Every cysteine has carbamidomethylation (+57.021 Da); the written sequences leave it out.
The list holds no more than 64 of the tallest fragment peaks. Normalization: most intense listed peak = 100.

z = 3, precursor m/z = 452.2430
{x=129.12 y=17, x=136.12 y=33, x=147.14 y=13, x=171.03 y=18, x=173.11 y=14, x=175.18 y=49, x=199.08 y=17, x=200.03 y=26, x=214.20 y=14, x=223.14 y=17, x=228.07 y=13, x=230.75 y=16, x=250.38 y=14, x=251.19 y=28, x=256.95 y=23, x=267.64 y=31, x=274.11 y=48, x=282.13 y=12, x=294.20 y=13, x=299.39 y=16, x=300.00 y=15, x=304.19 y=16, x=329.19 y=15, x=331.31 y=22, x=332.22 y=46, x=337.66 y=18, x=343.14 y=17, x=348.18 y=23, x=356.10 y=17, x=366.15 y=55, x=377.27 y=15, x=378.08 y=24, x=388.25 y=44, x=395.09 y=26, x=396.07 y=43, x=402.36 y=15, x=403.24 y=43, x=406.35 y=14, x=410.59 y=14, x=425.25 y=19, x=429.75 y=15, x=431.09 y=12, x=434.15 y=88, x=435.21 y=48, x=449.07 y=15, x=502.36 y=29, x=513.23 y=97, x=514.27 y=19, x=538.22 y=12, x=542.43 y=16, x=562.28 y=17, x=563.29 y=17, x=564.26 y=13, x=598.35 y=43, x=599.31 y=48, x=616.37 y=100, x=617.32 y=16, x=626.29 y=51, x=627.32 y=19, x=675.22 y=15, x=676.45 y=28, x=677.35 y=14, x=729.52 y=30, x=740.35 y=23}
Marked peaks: 175.18 [y1 +R], 274.11 [y2 +V], 403.24 [y3 +E], 502.36 [y4 +V], 616.37 [y5 +N], 729.52 [y6 +L], 251.19 [b2 +HL], 366.15 [b3 +D], 513.23 [b4 +M[Oxidation]], 626.29 [b5 +I], 348.18 [b3-H2O], 223.14 [a2], 514.27 [b4 isotope], 617.32 [y5 isotope], 627.32 [b5 isotope]
Possible identities:
1) HLDM[Oxidation]ILNVEVR | secure
Mods: oxidation on M4
Elemental formula: C58H99N17O18S
Calculated monoisotopic mass: 1353.7075 Da
Mass error: -0.2 ppm
Intensity explained: 36%
Bonds covered: 9 of 10
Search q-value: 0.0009
Precursor neutral mass: 1353.707 Da

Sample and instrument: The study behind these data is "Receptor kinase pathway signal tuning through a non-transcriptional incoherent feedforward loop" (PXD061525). The sample was prepared from Arabidopsis thaliana. The sample: treatment: CLE45 peptide; material: roots; dose: 20 nM; time: 3 h treatment; extract: anti-GFP immunoprecipitate, gel lane 15-250 kDa. The peptides result from digestion with trypsin. The data come from Orbitrap Fusion. MS2 resolution: low (0.5 m/z tolerance).